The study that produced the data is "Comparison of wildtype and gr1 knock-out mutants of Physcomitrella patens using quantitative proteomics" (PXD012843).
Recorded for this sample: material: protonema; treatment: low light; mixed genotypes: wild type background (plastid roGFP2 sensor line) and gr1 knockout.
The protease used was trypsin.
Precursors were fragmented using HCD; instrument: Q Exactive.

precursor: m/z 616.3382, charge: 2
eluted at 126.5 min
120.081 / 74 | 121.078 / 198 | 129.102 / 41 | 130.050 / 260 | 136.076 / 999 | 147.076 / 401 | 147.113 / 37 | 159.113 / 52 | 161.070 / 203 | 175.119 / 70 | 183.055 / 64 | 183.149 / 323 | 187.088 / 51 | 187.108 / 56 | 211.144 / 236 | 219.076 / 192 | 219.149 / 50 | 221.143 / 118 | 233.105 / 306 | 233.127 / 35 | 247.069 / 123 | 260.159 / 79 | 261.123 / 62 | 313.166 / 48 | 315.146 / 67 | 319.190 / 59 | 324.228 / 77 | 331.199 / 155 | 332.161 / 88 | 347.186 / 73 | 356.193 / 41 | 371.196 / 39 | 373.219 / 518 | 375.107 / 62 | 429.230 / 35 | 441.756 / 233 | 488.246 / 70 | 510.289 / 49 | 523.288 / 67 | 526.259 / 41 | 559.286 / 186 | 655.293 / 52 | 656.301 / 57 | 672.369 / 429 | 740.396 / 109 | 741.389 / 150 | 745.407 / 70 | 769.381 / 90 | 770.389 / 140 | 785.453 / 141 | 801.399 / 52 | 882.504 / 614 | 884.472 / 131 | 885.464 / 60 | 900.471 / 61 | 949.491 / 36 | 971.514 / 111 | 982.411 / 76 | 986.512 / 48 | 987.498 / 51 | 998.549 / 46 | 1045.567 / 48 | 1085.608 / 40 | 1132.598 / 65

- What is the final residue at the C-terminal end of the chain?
  It is arginine (R).

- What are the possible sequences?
  VSYPILADPTR
Probability correct: 0.99

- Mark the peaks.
  136.076 Y immonium | 159.113 a2 | 175.119 y1 | 183.149 int(PI-CO) | 187.108 b2 | 211.144 int(PI) | 233.127 int(YP-CO) | 261.123 int(YP) | 324.228 int(PIL) | 332.161 b3-H2O | 356.193 y3-NH3 | 373.219 y3 | 441.756 y8 2+ | 488.246 y4 | 510.289 int(PILAD) | 523.288 y9 2+ | 559.286 y5 | 672.369 y6 | 785.453 y7 | 882.504 y8 | 1045.567 y9 | 1132.598 y10